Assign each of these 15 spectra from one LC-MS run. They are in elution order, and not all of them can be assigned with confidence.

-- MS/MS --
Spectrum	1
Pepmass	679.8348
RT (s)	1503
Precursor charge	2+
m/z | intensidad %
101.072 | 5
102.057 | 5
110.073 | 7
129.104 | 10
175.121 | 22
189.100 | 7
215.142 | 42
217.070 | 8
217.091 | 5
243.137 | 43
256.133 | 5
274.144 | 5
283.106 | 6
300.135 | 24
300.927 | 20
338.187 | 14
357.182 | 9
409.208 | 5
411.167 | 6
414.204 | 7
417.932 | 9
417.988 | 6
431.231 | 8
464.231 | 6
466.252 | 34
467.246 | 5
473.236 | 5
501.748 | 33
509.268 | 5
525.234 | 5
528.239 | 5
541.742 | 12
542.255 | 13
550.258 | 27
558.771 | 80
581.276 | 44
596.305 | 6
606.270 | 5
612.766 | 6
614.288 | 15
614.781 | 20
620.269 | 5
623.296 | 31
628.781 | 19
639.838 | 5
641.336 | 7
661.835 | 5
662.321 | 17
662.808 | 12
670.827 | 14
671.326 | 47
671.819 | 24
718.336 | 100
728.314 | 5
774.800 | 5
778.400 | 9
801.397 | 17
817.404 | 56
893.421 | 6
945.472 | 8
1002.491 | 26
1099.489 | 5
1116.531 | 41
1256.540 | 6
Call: LENGQVHDQYR, probability 0.99
Modifications: none
Cleavages seen: 10 of 10
Identified fragments: 101.07 (immonium Q) | 102.06 (immonium E) | 110.07 (immonium H) | 175.12 (y1) | 215.14 (a2) | 243.14 (b2) | 300.14 (internal NGQ) | 338.19 (y2) | 357.18 (b3) | 409.21 (y6^2) | 414.20 (b4) | 464.23 (y7-18^2) | 466.25 (y3) | 473.24 (y7^2) | 501.75 (y8^2) | 525.23 (b5-17) | 550.26 (y9-17^2) | 558.77 (y9^2) | 581.28 (y4) | 614.29 (y10-18^2) | 614.78 (y10-17^2) | 623.30 (y10^2) | 641.34 (b6) | 670.83 (prec-18^2) | 671.33 (prec-17^2) | 718.34 (y5) | 778.40 (b7) | 817.40 (y6) | 893.42 (b8) | 945.47 (y7) | 1002.49 (y8) | 1116.53 (y9)

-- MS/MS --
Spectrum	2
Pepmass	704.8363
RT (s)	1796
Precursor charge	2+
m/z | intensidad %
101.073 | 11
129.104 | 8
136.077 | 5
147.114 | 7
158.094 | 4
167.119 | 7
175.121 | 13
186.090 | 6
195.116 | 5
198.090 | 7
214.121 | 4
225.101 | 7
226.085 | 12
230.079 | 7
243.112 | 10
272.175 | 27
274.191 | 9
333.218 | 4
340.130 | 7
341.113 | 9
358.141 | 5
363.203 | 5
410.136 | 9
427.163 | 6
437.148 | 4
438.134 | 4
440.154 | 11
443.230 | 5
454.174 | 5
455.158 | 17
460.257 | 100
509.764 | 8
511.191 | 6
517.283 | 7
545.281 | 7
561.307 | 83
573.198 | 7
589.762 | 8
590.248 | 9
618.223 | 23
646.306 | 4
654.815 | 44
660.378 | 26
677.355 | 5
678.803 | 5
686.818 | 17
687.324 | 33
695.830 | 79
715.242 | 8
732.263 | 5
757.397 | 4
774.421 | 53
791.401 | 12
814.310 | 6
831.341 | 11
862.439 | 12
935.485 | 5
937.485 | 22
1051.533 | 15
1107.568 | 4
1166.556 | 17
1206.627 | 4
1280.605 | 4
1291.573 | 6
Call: QNDNYNVTPSTR, probability 0.99
Modifications: none
Cleavages seen: 10 of 11
Identified fragments: 101.07 (a1) | 136.08 (immonium Y) | 158.09 (y1-17) | 175.12 (y1) | 214.12 (internal NV) | 225.10 (b2-18) | 226.09 (b2-17) | 230.08 (internal ND) | 243.11 (b2) | 340.13 (b3-18) | 341.11 (b3-17) | 358.14 (b3) | 363.20 (y3) | 443.23 (y4-17) | 454.17 (b4-18) | 455.16 (b4-17) | 460.26 (y4) | 561.31 (y5) | 618.22 (b5-17) | 660.38 (y6) | 695.83 (prec-18^2) | 732.26 (b6-17) | 757.40 (y7-17) | 774.42 (y7) | 831.34 (b7-17) | 937.49 (y8) | 1051.53 (y9) | 1166.56 (y10) | 1280.61 (y11)

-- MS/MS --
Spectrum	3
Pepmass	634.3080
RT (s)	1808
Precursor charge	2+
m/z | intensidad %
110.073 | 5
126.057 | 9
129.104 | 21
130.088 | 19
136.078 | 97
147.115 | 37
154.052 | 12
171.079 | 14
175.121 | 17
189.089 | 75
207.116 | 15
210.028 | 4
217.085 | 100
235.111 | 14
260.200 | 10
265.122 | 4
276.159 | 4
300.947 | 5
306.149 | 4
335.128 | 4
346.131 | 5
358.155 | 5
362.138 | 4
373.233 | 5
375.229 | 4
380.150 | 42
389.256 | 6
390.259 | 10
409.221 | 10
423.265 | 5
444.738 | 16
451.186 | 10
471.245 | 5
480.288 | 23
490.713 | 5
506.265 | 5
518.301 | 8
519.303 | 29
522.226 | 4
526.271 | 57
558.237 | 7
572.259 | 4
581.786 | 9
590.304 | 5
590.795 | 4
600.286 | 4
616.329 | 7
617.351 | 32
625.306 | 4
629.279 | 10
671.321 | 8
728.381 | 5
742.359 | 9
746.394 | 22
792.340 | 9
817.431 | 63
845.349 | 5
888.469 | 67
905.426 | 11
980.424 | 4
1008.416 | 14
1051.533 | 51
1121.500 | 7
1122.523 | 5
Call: SEYAAEHGYIK, probability 0.99
Modifications: none
Cleavages seen: 10 of 10
Identified fragments: 110.07 (immonium H) | 129.10 (y1-18) | 130.09 (y1-17) | 136.08 (immonium Y) | 147.12 (y1) | 189.09 (a2) | 207.12 (internal YA-28) | 217.09 (b2) | 235.11 (internal YA) | 260.20 (y2) | 306.15 (internal YAA) | 358.16 (internal HGY) | 362.14 (b3-18) | 380.15 (b3) | 409.22 (y7^2) | 423.27 (y3) | 444.74 (y8^2) | 451.19 (b4) | 471.25 (internal HGYI) | 480.29 (y4) | 522.23 (b5) | 526.27 (y9^2) | 581.79 (y10-18^2) | 590.80 (y10^2) | 617.35 (y5) | 625.31 (prec-18^2) | 728.38 (y6-18) | 746.39 (y6) | 817.43 (y7) | 845.35 (b8) | 888.47 (y8) | 980.42 (a9) | 1008.42 (b9) | 1051.53 (y9) | 1121.50 (b10)

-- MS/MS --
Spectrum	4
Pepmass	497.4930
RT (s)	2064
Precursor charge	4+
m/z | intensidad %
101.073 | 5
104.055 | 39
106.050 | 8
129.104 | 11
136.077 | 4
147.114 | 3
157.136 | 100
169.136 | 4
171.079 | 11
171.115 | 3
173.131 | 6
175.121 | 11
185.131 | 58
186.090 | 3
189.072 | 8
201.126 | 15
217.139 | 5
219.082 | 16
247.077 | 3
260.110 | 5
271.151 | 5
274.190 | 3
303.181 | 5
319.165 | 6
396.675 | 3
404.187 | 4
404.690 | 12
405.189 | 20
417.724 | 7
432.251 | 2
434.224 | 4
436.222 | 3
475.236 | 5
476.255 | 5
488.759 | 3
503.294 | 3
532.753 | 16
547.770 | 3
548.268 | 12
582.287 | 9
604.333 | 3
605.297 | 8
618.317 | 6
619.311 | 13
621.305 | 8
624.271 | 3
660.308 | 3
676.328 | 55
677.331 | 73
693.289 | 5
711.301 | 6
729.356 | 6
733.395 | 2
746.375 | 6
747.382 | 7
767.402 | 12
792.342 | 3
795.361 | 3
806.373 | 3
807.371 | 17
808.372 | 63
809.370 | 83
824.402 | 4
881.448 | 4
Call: VEHEESLVDDTKEDVSR, probability 0.90
Modifications: none
Cleavages seen: 10 of 16
Identified fragments: 175.12 (y1) | 201.13 (a2) | 417.72 (y7^2) | 475.24 (y8^2) | 476.26 (y4) | 532.75 (y9^2) | 582.29 (y10^2) | 605.30 (y5) | 624.27 (b5) | 693.29 (b6-18) | 711.30 (b6) | 733.40 (y6) | 806.37 (b7-18)

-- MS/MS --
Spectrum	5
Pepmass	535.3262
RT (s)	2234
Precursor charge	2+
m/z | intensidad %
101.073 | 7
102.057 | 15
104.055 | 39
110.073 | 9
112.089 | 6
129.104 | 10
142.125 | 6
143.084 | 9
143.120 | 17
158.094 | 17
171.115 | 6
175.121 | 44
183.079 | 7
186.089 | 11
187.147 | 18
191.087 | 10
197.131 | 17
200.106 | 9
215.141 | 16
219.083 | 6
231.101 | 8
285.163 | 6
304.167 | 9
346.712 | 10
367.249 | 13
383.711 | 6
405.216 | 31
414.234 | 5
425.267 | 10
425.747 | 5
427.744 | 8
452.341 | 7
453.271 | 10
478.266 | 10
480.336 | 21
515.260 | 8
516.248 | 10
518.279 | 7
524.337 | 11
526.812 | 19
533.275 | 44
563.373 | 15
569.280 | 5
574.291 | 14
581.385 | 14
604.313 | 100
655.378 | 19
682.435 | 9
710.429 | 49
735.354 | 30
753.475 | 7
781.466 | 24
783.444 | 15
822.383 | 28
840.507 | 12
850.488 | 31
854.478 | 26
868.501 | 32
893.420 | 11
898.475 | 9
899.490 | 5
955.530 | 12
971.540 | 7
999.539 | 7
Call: RVIMPQGLR, probability 0.60
Identified fragments: 104.06 (immonium M) | 158.09 (y1-17) | 175.12 (y1) | 526.81 (prec-17^2)

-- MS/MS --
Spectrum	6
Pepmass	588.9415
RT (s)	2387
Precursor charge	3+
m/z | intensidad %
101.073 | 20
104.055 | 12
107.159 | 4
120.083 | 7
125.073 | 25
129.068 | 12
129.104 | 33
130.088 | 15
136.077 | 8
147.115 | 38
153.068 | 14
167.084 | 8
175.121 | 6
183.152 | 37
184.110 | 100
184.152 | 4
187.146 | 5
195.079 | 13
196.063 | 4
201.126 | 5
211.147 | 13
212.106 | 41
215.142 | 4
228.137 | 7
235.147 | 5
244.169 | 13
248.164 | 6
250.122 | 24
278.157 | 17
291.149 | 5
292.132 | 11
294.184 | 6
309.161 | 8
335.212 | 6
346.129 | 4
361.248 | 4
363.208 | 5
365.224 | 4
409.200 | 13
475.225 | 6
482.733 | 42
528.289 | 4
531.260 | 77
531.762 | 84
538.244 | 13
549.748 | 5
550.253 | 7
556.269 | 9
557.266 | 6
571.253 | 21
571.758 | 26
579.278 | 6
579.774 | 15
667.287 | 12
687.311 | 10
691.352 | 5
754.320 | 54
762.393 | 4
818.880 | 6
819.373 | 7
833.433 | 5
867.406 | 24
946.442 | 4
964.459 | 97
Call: GASDDKGPGM[Oxidation]AAYYAFK, probability 0.90
Modifications: oxidation on M10
Cleavages seen: 8 of 16
Identified fragments: 101.07 (a2) | 104.06 (immonium M) | 120.08 (immonium F) | 129.07 (b2) | 129.10 (y1-18) | 130.09 (y1-17) | 136.08 (immonium Y) | 147.12 (y1) | 294.18 (y2) | 365.22 (y3) | 528.29 (y4) | 691.35 (y5) | 762.39 (y6) | 818.88 (y15^2) | 833.43 (y7)

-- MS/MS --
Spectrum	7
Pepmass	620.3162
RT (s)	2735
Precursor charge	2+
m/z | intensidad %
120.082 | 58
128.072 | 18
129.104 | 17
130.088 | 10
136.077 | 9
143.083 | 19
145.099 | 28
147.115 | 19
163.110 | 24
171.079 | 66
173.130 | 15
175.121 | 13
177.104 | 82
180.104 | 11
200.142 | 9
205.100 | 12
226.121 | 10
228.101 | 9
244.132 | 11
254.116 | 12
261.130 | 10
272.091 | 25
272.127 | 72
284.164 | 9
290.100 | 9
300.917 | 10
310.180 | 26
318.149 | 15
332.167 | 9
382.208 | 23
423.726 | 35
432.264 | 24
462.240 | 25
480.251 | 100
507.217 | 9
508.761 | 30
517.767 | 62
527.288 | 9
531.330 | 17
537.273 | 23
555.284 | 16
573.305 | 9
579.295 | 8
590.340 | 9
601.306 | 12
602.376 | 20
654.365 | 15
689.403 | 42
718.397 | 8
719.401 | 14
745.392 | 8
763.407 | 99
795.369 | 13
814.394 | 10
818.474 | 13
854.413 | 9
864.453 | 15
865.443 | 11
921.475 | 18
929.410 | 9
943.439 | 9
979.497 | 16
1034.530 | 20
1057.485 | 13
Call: IM[Oxidation]AITDFAADR, probability 0.90
Modifications: oxidation on M2
Cleavages seen: 5 of 10
Identified fragments: 120.08 (immonium F) | 175.12 (y1) | 261.13 (b2) | 332.17 (b3) | 579.30 (y5) | 795.37 (y7) | 979.50 (y9)

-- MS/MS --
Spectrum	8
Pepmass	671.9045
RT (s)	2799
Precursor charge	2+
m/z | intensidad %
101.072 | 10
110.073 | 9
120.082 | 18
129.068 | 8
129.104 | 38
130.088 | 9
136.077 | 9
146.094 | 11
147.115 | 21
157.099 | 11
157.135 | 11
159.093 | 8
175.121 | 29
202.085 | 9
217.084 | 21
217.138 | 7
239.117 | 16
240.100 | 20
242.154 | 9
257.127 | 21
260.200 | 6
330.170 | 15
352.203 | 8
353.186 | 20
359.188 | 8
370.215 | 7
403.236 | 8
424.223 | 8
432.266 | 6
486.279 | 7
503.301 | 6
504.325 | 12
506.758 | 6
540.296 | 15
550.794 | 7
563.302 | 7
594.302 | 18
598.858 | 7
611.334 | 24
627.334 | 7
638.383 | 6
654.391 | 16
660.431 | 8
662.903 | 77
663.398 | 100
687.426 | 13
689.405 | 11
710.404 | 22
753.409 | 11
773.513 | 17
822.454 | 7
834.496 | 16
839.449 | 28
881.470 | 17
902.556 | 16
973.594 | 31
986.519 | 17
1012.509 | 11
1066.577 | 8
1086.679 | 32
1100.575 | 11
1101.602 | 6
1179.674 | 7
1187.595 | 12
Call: QQLAELRPFIK, probability 0.99
Modifications: none
Cleavages seen: 8 of 10
Identified fragments: 101.07 (a1) | 120.08 (immonium F) | 129.10 (y1-18) | 130.09 (y1-17) | 147.12 (y1) | 239.12 (b2-18) | 240.10 (b2-17) | 257.13 (b2) | 260.20 (y2) | 352.20 (b3-18) | 353.19 (b3-17) | 370.22 (b3) | 424.22 (b4-17) | 504.33 (y4) | 660.43 (y5) | 662.90 (prec-18^2) | 773.51 (y6) | 822.45 (b7-17) | 902.56 (y7) | 973.59 (y8) | 1066.58 (b9-17) | 1086.68 (y9) | 1179.67 (b10-17)

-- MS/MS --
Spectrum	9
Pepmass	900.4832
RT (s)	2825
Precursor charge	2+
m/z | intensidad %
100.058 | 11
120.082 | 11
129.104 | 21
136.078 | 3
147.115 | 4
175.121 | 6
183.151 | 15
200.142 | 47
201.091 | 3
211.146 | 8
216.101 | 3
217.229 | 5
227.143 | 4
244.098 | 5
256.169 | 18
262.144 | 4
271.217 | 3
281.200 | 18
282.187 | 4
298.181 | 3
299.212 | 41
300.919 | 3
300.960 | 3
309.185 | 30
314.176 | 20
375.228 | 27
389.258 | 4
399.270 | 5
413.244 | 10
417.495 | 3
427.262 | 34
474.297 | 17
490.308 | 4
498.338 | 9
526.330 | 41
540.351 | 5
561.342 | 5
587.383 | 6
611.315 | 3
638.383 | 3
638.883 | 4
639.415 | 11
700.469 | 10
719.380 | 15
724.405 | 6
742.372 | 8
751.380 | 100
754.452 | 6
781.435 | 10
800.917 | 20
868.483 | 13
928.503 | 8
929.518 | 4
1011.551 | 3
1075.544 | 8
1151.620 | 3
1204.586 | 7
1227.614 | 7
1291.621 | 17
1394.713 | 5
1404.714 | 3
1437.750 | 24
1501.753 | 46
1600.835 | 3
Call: AKVPLSEM[Oxidation]FGYATTLR, probability 0.99
Modifications: oxidation on M8
Cleavages seen: 13 of 15
Identified fragments: 120.08 (immonium F) | 136.08 (immonium Y) | 175.12 (y1) | 183.15 (internal PL-28) | 200.14 (b2) | 211.15 (internal PL) | 271.22 (a3) | 281.20 (b3-18) | 282.19 (b3-17) | 298.18 (internal PLS) | 299.21 (b3) | 389.26 (y3) | 490.31 (y4) | 561.34 (y5) | 611.32 (b11-18^2) | 719.38 (y13-64^2) | 724.41 (y6) | 742.37 (y13-18^2) | 751.38 (y13^2) | 781.44 (y7) | 800.92 (y14^2) | 868.48 (prec-64^2) | 928.50 (y8) | 1075.54 (y9) | 1204.59 (y10) | 1227.61 (y11-64) | 1291.62 (y11) | 1394.71 (b13-17) | 1404.71 (y12) | 1437.75 (y13-64) | 1501.75 (y13) | 1600.84 (y14)

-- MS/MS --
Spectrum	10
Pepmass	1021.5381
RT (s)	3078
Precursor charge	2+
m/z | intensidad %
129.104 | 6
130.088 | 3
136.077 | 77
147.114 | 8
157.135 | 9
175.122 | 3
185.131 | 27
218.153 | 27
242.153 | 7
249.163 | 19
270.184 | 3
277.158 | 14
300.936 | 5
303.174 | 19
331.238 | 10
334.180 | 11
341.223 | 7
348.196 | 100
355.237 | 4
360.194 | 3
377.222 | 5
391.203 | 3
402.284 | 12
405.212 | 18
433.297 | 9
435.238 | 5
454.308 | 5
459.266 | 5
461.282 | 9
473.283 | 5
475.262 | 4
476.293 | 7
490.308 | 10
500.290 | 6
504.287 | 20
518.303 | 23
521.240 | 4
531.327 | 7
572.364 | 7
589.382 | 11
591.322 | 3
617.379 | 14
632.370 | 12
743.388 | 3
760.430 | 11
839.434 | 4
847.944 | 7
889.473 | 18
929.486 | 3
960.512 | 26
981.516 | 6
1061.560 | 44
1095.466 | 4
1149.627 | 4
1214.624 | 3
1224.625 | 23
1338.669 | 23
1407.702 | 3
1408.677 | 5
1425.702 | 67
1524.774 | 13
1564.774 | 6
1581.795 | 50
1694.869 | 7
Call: ALYIGVSNYTAEQTEAIAK, probability 0.99
Modifications: none
Cleavages seen: 15 of 18
Identified fragments: 129.10 (y1-18) | 130.09 (y1-17) | 136.08 (immonium Y) | 147.11 (y1) | 157.14 (a2) | 185.13 (b2) | 218.15 (y2) | 249.16 (internal LY-28) | 270.18 (internal IGV) | 277.16 (internal LY) | 331.24 (y3) | 334.18 (internal YIG) | 348.20 (b3) | 461.28 (b4) | 490.31 (a5) | 500.29 (b5-18) | 518.30 (b5) | 589.38 (a6) | 617.38 (b6) | 632.37 (y6) | 760.43 (y7) | 839.43 (y16-17^2) | 847.94 (y16^2) | 889.47 (y8) | 960.51 (y9) | 981.52 (b9) | 1061.56 (y10) | 1224.63 (y11) | 1338.67 (y12) | 1407.70 (y13-18) | 1408.68 (y13-17) | 1425.70 (y13) | 1524.77 (y14) | 1564.77 (y15-17) | 1581.80 (y15) | 1694.87 (y16)

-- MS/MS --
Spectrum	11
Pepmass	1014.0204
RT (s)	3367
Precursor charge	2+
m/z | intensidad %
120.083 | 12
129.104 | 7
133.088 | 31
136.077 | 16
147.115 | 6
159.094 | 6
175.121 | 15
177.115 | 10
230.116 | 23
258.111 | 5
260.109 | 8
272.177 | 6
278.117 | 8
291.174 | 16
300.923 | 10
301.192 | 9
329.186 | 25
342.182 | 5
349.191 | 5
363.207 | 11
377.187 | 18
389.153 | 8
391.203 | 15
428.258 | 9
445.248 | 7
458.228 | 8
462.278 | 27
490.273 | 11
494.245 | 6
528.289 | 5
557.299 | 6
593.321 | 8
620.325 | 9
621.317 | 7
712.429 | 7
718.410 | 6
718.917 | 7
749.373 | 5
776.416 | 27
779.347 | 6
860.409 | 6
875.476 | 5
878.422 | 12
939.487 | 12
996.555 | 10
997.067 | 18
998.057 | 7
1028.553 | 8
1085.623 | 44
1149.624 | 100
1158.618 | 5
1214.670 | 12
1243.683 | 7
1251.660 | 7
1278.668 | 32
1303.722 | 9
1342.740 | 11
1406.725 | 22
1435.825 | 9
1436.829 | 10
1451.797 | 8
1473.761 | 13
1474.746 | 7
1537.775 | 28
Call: VGYGIMQEPLYGVM[Oxidation]QAVR, probability 0.99
Modifications: oxidation on M14
Cleavages seen: 9 of 17
Identified fragments: 129.10 (a2) | 136.08 (immonium Y) | 175.12 (y1) | 278.12 (internal GYG) | 349.19 (a4) | 377.19 (b4) | 389.15 (internal MQE) | 391.20 (internal GYGI) | 462.28 (a5) | 490.27 (b5) | 593.32 (a6) | 620.33 (y5) | 621.32 (b6) | 749.37 (b7) | 776.42 (y7) | 860.41 (b8-18) | 878.42 (b8) | 939.49 (y8) | 1085.62 (y10-64) | 1149.62 (y10) | 1214.67 (y11-64) | 1278.67 (y11) | 1406.73 (y12) | 1537.78 (y13)

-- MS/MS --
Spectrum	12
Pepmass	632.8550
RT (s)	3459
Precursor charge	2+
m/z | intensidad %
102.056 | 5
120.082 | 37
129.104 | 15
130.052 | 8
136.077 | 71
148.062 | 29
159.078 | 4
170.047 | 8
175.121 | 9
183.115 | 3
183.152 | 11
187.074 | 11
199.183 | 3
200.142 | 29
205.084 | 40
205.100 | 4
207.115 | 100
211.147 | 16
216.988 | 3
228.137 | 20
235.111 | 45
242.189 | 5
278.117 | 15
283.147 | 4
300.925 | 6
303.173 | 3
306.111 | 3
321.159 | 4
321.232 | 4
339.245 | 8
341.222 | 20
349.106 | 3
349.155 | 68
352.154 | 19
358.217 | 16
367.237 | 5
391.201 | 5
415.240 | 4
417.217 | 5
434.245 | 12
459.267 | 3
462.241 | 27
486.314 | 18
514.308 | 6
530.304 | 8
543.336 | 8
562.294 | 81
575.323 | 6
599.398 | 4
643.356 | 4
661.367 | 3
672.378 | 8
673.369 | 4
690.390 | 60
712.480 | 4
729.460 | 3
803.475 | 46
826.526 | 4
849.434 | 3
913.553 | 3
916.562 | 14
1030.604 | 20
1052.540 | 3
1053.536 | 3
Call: AYNLIKPLFGE, probability 0.90
Modifications: none
Cleavages seen: 8 of 10
Identified fragments: 102.06 (immonium E) | 120.08 (immonium F) | 130.05 (y1-18) | 136.08 (immonium Y) | 148.06 (y1) | 183.15 (internal PL-28) | 187.07 (y2-18) | 200.14 (internal NL-28) | 205.08 (y2) | 205.10 (internal FG) | 207.12 (a2) | 211.15 (internal PL) | 228.14 (internal NL) | 235.11 (b2) | 242.19 (internal IK) | 278.12 (internal YN) | 321.16 (a3) | 339.25 (internal IKP) | 341.22 (internal NLI) | 349.16 (b3) | 352.15 (y3) | 358.22 (internal PLF) | 391.20 (internal YNL) | 415.24 (internal PLFG) | 434.25 (a4) | 462.24 (b4) | 486.31 (internal KPLF) | 562.29 (y5) | 575.32 (b5) | 672.38 (y6-18) | 673.37 (y6-17) | 690.39 (y6) | 803.48 (y7) | 913.55 (b8) | 916.56 (y8) | 1030.60 (y9)

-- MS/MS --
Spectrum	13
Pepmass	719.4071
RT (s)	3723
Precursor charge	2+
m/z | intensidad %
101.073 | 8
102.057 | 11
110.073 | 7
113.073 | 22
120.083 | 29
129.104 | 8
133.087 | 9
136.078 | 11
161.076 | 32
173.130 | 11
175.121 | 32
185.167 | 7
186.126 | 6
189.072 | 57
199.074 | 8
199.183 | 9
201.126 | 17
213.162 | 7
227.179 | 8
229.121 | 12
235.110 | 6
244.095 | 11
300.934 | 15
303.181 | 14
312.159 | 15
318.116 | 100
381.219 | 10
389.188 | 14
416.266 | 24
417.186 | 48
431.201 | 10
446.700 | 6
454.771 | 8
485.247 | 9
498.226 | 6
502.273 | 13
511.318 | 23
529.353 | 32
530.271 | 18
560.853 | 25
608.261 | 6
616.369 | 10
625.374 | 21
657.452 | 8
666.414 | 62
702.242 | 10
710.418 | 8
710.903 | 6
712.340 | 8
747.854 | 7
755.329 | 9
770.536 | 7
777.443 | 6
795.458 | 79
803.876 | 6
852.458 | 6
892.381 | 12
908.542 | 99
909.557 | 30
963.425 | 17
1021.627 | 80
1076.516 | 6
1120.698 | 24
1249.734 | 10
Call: GMEVLLEHLLQR, probability 0.99
Modifications: none
Cleavages seen: 10 of 11
Identified fragments: 101.07 (immonium Q) | 102.06 (immonium E) | 110.07 (immonium H) | 161.08 (a2) | 175.12 (y1) | 185.17 (internal VL-28) | 189.07 (b2) | 199.18 (internal LL-28) | 201.13 (internal EV-28) | 213.16 (internal VL) | 227.18 (internal LL) | 229.12 (internal EV) | 303.18 (y2) | 318.12 (b3) | 389.19 (a4) | 416.27 (y3) | 417.19 (b4) | 454.77 (y7^2) | 502.27 (a5) | 511.32 (y8^2) | 529.35 (y4) | 530.27 (b5) | 560.85 (y9^2) | 616.37 (y10-18^2) | 625.37 (y10^2) | 666.41 (y5) | 777.44 (y6-18) | 795.46 (y6) | 908.54 (y7) | 1021.63 (y8) | 1120.70 (y9) | 1249.73 (y10)

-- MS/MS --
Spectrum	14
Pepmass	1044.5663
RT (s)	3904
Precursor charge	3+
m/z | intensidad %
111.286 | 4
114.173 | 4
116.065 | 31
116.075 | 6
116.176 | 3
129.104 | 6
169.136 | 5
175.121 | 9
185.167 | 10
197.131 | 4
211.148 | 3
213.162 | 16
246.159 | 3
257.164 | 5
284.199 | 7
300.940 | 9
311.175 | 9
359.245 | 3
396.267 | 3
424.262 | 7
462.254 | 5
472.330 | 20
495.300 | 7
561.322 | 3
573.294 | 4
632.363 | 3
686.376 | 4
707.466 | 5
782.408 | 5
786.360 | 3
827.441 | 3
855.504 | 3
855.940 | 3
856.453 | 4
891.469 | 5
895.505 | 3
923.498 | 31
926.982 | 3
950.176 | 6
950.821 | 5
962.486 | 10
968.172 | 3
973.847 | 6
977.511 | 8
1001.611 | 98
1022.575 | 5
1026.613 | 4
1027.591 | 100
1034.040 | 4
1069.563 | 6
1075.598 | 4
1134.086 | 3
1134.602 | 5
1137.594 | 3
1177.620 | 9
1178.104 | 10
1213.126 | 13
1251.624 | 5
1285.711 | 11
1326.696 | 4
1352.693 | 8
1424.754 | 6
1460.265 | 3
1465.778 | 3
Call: IVAPVNIASEAITAAGSTITNDVPGHAMAIAR, probability 0.99
Modifications: none
Cleavages seen: 24 of 31
Identified fragments: 175.12 (y1) | 185.17 (a2) | 213.16 (b2) | 246.16 (y2) | 284.20 (b3) | 311.18 (internal PVN) | 359.25 (y3) | 424.26 (internal PVNI) | 462.25 (y9^2) | 495.30 (internal PVNIA) | 561.32 (y5) | 632.36 (y6) | 707.47 (b7) | 827.44 (y16^2) | 855.94 (y17^2) | 891.47 (y18^2) | 923.50 (y9) | 926.98 (y19^2) | 950.18 (y29^3) | 973.85 (y30^3) | 977.51 (y20^2) | 1022.58 (y10) | 1034.04 (y21^2) | 1069.56 (y22^2) | 1134.09 (y23^2) | 1137.59 (y11) | 1177.62 (y24^2) | 1213.13 (y25^2) | 1251.62 (y12) | 1326.70 (y27^2) | 1352.69 (y13) | 1424.75 (y29^2) | 1460.27 (y30^2) | 1465.78 (y14)

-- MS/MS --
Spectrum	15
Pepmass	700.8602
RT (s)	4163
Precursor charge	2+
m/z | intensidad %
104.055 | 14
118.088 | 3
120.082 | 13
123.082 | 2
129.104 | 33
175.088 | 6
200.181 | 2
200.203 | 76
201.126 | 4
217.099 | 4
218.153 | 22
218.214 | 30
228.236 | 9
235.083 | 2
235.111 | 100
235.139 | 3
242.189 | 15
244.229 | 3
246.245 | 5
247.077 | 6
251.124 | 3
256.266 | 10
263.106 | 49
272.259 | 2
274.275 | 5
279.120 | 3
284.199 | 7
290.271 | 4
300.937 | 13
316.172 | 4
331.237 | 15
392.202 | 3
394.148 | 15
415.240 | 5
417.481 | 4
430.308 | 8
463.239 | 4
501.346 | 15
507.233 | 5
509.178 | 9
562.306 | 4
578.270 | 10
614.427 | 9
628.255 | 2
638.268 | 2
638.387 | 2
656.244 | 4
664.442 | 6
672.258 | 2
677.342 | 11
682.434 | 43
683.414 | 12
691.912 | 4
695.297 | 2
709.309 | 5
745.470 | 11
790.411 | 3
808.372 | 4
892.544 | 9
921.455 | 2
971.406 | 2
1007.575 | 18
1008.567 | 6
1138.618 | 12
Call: DFMDFMIAVLKA, probability 0.99
Modifications: none
Cleavages seen: 9 of 11
Identified fragments: 104.06 (immonium M) | 120.08 (immonium F) | 201.13 (y2-17) | 218.15 (y2) | 235.11 (a2) | 242.19 (internal LK) | 247.08 (internal MD) | 251.12 (internal FM-28) | 263.11 (b2) | 279.12 (internal FM) | 284.20 (internal IAV) | 316.17 (internal MIA) | 331.24 (y3) | 392.20 (internal FMI) | 394.15 (b3) | 415.24 (internal MIAV) | 430.31 (y4) | 501.35 (y5) | 507.23 (internal DFMI) | 509.18 (b4) | 614.43 (y6) | 628.26 (a5) | 656.24 (b5) | 745.47 (y7) | 892.54 (y8) | 971.41 (b8) | 1007.58 (y9) | 1138.62 (y10)

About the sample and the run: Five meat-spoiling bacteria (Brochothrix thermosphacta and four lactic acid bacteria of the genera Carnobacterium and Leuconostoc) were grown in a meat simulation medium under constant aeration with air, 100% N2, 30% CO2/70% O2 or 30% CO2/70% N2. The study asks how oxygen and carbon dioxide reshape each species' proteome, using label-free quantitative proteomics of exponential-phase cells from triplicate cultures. Sample details: material: bacterial cells; medium: meat simulation medium; time: exponential growth phase. Enzyme used for proteolysis: trypsin. Mass spectrometer Q Exactive HF-X, fragmentation HCD.